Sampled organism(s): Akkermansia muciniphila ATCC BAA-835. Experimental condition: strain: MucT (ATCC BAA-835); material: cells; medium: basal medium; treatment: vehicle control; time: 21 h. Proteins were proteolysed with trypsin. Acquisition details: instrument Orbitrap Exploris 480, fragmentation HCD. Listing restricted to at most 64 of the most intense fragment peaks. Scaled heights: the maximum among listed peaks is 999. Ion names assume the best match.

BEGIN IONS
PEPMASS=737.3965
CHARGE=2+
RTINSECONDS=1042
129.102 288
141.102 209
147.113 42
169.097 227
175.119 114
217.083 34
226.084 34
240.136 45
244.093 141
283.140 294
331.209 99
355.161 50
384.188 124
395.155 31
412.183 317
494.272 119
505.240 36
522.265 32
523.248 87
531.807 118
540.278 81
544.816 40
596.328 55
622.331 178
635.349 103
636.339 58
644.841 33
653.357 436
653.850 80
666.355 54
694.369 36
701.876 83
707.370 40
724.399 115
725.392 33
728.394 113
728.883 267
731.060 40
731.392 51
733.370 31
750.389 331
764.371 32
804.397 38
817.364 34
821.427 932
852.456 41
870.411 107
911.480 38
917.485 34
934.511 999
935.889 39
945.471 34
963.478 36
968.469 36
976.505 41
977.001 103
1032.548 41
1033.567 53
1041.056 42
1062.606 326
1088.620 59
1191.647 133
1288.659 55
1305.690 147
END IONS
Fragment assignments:
mz,ion
175.119,y1
331.209,y3
494.272,y4
622.331,y5
750.389,y6
821.427,y7
934.511,y8
1062.606,y9
531.807,y9++
1191.647,y10
596.328,y10++
1305.690,y11
169.097,b2
283.140,b3
412.183,b4
540.278,b5
653.357,b6
724.399,b7
852.456,b8
804.397,y7-NH3
917.485,y8-NH3
1288.659,y11-NH3
644.841,y11-NH3++
395.155,b4-NH3
522.265,b5-H2O
523.248,b5-NH3
635.349,b6-H2O
636.339,b6-NH3
707.370,b7-NH3
141.102,a2
384.188,a4
728.394,precursor-H2O++
728.883,precursor-NH3++
226.084,int. NE-H2O
244.093,int. NE
Best hit: (+26)-AANEKLAQQYGVR, probability 70%